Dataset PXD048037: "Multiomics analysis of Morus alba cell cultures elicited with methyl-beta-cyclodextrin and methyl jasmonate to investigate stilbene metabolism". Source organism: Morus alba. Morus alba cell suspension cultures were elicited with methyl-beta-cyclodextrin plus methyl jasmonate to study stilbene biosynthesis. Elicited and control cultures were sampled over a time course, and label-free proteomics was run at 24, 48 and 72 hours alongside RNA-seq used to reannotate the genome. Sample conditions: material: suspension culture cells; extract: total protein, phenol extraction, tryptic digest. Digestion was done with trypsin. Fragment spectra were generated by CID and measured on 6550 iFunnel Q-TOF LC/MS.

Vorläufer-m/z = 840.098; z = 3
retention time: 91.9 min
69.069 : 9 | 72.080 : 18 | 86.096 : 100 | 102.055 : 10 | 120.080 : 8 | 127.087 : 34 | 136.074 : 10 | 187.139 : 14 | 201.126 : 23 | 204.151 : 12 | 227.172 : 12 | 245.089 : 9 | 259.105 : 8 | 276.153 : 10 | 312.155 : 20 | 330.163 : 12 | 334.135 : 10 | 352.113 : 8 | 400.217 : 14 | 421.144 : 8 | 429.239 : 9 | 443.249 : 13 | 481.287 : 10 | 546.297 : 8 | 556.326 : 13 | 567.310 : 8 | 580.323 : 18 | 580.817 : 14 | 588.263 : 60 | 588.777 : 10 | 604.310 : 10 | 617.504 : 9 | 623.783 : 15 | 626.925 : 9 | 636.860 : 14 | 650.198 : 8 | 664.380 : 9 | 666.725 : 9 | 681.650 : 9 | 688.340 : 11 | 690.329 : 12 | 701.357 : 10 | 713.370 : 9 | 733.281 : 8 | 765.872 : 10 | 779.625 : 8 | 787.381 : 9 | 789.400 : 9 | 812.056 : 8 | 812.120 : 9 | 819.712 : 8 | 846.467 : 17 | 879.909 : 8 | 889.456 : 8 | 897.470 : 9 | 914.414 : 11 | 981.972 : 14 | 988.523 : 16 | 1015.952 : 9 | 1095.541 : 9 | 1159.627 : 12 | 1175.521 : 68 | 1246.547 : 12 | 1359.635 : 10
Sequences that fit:
1) LSELLGFEVK[Carbamyl]IAPDC[Carbamidomethyl]IGEEVEK	fairly high, 90%
Molecular formula: C111H180N26O38S
Calculated mass: 2517.2673 Da
Bonds covered: 11 of 21
Protein match: Phosphoglycerate kinase (L484_003013, W9QWX1)
Residues: 84-105
Precursor neutral mass: 2517.272 Da
Annotated peaks:
y2	276.153
y6	690.329
y10	1175.521
y10++	588.263
y11	1246.547
y11++	623.783
y12	1359.635
y13++	765.872
y17++	981.972
b2	201.126
b3	330.163
b4	443.249
b5	556.326
b8	889.456
b9	988.523
b10	1159.627
b10++	580.323
b11++	636.860
b3-H2O	312.155
LL internal	227.172
GFE internal	334.135
EVK[Carbamyl] internal	400.217
imm(V)	72.080
imm(L/I)	86.096
imm(E)	102.055
imm(F)	120.080